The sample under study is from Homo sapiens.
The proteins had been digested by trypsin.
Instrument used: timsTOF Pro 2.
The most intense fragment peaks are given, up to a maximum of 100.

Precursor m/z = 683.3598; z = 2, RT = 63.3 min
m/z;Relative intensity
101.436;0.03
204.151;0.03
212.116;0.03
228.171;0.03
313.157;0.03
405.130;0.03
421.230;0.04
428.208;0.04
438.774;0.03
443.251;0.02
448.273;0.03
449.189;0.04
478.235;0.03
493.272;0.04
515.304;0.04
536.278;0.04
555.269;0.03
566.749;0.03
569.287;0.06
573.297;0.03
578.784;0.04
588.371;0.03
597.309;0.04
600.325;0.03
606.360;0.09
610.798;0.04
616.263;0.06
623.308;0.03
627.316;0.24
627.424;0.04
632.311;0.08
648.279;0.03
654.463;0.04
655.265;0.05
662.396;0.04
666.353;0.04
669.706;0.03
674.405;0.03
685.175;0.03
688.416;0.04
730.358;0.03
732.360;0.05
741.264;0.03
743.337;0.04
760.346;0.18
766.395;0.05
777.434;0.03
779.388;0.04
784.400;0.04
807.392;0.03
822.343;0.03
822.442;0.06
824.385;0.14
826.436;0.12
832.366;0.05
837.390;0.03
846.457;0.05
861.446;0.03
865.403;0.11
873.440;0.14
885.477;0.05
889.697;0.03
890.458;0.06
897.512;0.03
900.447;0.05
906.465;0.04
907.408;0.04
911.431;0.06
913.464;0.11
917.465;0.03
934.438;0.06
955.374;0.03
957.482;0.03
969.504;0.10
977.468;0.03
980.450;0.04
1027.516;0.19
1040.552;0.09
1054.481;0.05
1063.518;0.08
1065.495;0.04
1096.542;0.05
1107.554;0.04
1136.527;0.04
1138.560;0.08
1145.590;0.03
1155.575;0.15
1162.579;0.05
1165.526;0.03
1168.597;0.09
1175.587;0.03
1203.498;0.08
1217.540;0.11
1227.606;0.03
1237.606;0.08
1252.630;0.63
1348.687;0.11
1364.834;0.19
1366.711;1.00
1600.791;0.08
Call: LPQNSGYIW(kyn)VGK
Conf.: 0.80
Annotated peaks: y4 (493.272) | y5 (606.360) | y7 (826.436) | y8 (913.464) | y9 (1027.516) | y10 (1155.575) | y11 (1252.630) | b8 (873.440) | b9 (1063.518) | b10 (1162.579) | y10-17 (1138.560) | y10-18^2 (569.287) | b7-17 (743.337)